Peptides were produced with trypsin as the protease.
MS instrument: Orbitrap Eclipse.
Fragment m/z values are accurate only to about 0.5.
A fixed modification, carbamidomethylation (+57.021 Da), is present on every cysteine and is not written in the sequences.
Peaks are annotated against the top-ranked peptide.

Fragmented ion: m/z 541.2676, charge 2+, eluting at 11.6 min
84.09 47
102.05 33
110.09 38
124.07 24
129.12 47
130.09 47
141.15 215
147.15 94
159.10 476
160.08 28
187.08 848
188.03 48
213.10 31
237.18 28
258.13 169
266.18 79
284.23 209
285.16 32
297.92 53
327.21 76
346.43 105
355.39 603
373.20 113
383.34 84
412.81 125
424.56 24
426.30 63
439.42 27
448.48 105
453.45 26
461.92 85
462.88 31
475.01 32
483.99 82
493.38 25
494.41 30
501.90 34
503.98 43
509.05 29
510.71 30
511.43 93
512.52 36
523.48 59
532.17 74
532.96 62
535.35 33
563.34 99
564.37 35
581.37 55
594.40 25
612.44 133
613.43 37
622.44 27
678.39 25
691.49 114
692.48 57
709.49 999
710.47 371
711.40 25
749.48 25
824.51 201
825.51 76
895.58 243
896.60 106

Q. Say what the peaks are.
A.
mz,ion
147.15,y1
284.23,y2
383.34,y3
511.43,y4
612.44,y5
709.49,y6
355.39,y6^2
824.51,y7
412.81,y7^2
895.58,y8
448.48,y8^2
187.08,b2
258.13,b3
373.20,b4
129.12,y1-H2O
130.09,y1-NH3
266.18,y2-H2O
493.38,y4-H2O
494.41,y4-NH3
594.40,y5-H2O
691.49,y6-H2O
346.43,y6-H2O^2
159.10,a2
110.09,immonium H
512.52,y4 13C
613.43,y5 13C
710.47,y6 13C
825.51,y7 13C
896.60,y8 13C

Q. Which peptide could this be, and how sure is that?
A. GEADPTQVHK
Probability: 0.99